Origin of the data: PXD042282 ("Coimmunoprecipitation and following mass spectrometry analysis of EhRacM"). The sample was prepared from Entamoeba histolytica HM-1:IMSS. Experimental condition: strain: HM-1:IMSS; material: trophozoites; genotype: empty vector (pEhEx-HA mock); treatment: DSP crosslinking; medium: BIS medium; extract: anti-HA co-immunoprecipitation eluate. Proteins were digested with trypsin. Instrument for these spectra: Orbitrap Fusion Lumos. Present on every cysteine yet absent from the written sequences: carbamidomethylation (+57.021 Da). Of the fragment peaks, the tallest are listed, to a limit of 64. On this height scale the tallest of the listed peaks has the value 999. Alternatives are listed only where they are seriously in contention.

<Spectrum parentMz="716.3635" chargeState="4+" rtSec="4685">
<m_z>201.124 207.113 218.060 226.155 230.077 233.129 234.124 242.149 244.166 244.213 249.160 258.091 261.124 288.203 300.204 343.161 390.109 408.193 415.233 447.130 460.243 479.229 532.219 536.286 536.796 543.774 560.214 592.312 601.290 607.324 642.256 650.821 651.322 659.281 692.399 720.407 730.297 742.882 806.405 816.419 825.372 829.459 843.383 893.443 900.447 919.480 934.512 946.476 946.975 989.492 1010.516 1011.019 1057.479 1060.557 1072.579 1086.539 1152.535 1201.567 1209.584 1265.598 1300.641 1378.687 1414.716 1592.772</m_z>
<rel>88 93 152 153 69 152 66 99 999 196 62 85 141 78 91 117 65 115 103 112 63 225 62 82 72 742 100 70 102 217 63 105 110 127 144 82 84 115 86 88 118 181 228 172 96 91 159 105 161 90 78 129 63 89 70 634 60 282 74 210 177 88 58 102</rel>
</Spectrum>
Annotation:
244.17 y2
543.77 y9²⁺
1086.54 y9
1201.57 y10
479.23 int PYFA
829.46 y7
1300.64 y11
893.44 y23³⁺
946.98 y16²⁺ iso1
226.16 y2-H2O
218.06 int GC
233.13 int PY-CO
692.40 y6
261.12 int PY
1011.02 y17²⁺ iso1
343.16 int NDL
408.19 int PYF
742.88 y13²⁺
447.13 int GCND
651.32 y11²⁺ iso1
946.48 y16²⁺
650.82 y11²⁺
415.23 y7²⁺
601.29 y10²⁺
242.15 b3
989.49 y8
1378.69 b12
816.42 y14²⁺
258.09 int PC
730.30 int PCHSFT
536.29 int KPYF
1010.52 y17²⁺
592.31 int PYFAI
230.08 int ND
390.11 int CND
Likeliest peptide: ALGCNDLVKPYFAIVDPCHSFTLPK (prob. 99%)
Mods: only the fixed ones
Chemical formula: C131H200N32O36S2
Precursor mass error: +0.2 ppm
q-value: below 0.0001
Protein match: Alcohol dehydrogenase, putative (EHI_125950, C4LVY0)
Location: 164-188
Protein's organism: Entamoeba histolytica